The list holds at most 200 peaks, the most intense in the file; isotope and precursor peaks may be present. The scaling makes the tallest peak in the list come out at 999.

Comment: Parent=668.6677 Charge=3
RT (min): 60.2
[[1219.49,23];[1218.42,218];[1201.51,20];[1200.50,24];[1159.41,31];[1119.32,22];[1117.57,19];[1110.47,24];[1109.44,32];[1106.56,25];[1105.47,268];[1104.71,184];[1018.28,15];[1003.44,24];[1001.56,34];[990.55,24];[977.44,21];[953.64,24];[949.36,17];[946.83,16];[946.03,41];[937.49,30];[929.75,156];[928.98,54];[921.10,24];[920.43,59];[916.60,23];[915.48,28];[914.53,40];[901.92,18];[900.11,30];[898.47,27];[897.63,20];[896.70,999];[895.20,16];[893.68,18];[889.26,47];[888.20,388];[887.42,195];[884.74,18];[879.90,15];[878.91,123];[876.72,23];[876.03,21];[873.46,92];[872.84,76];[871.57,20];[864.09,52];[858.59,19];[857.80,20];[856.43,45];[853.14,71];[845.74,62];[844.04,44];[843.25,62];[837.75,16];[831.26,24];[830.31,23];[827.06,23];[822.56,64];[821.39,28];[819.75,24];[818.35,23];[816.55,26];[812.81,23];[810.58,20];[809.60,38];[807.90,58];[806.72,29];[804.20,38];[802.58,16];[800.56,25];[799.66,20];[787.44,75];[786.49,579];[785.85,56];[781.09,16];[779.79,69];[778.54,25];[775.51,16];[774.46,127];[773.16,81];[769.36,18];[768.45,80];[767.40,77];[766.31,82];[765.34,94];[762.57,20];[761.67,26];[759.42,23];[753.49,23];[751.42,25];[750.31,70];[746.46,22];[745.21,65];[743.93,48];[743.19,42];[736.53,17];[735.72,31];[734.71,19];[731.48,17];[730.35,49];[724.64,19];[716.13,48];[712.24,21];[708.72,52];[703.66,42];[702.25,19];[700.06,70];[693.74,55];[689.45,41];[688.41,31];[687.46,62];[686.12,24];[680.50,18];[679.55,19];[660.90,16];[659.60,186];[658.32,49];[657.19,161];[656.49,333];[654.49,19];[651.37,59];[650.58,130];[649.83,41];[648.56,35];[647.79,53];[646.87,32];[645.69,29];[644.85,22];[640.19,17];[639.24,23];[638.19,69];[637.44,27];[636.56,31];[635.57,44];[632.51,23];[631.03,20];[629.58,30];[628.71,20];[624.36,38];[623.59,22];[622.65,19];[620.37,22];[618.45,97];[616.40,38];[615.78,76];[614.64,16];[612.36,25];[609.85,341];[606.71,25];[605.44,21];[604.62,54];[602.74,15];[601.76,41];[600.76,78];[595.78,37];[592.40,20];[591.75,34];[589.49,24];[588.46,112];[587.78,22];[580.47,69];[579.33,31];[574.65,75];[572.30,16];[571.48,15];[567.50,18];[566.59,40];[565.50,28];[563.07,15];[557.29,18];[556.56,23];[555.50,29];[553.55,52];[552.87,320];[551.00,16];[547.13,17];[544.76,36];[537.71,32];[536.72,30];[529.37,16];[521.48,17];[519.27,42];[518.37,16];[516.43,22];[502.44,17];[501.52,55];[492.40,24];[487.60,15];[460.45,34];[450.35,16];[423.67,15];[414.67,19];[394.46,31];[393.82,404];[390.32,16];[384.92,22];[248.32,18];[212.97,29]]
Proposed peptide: LVSQDNFGEDLPAVEAATK [confident]
Mods: none; Molecular formula: C87H138N22O32; Monoisotopic mass: 2002.9848 Da; Protein match: Spectrin beta chain (CGI_10013845, K1QFR9); Residues the ladder does not order: L1-V2, S3-N6, F7-D10, E15-A17
Ions assigned: 393.82 (y8^2), 519.27 (y5), 552.87 (b10^2), 609.85 (b11^2), 618.45 (y6), 657.19 (b6), 689.45 (y7), 768.45 (y8-18), 769.36 (y8-18 13C), 786.49 (y8), 878.91 (b17^2), 887.42 (y17-18^2), 896.70 (y17^2), 929.75 (b18^2), 1105.47 (b10), 1106.56 (b10 13C), 1218.42 (b11), 1219.49 (b11 13C)

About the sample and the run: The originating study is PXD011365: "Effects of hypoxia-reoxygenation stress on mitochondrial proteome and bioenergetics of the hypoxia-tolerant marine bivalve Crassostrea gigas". The biological source of the sample is Magallana gigas. Sample conditions: material: gill mitochondria. The digesting enzyme was trypsin. For these spectra the fragmentation method was CID. Fragment masses are of low resolution, good to about 0.5 m/z.